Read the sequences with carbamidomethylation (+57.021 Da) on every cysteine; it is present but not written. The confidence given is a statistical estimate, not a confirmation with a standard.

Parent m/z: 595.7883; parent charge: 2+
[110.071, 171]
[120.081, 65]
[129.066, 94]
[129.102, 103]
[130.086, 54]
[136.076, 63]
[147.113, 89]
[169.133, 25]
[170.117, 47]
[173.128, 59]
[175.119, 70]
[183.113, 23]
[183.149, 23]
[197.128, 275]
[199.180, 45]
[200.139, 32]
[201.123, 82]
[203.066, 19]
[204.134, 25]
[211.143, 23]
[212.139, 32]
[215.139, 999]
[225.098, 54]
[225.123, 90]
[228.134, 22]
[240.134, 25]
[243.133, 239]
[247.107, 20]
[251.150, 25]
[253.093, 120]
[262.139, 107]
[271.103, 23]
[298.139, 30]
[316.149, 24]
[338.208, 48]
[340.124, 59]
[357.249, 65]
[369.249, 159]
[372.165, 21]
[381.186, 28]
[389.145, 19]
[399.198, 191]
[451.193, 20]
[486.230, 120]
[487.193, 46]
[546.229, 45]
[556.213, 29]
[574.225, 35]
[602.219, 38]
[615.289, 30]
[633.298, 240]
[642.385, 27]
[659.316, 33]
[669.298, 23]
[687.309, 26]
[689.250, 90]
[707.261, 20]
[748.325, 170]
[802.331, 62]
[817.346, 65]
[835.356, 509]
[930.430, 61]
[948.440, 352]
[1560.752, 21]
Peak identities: y1 147.113; y2 262.139; y3 399.198; y4 486.230; y5 633.298; y6 748.325; y7 835.356; y8 948.440; b2 243.133; y1-H2O 129.102; y1-NH3 130.086; y3-H2O 381.186; y5-H2O 615.289; y7-H2O 817.346; y8-H2O 930.430; b2-H2O 225.123; b3-H2O 338.208; a2 215.139; int LS-CO 173.128; int LS-H2O 183.113; int LS 201.123; int SD 203.066; int SH 225.098; int HD 253.093; int LSD-H2O 298.139; int LSD 316.149; int SHD 340.124; int FSH 372.165; int DFSH 487.193; imm. H 110.071; imm. F 120.081
Suggested sequence: EILSDFSHDK, probability 0.99
Modified residues: none
Calculated monoisotopic mass: 1189.5615 Da
Share of listed intensity explained: 73%
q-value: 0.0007
Observed mass: 1189.562 Da
Residues whose order the peaks leave open: E1-I2

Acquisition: Organisms in this study: Spodoptera frugiperda and Trichoplusia ni. Sample details: strain: Sf21; material: cells; extract: tryptic peptides, high pH reversed-phase prefractionated; method: MaxQuant Andromeda peak list, HCD FTMS. Proteins were subjected to digestion with trypsin. Fragment peaks have been charge-reduced to 1+ wherever their charge could be determined.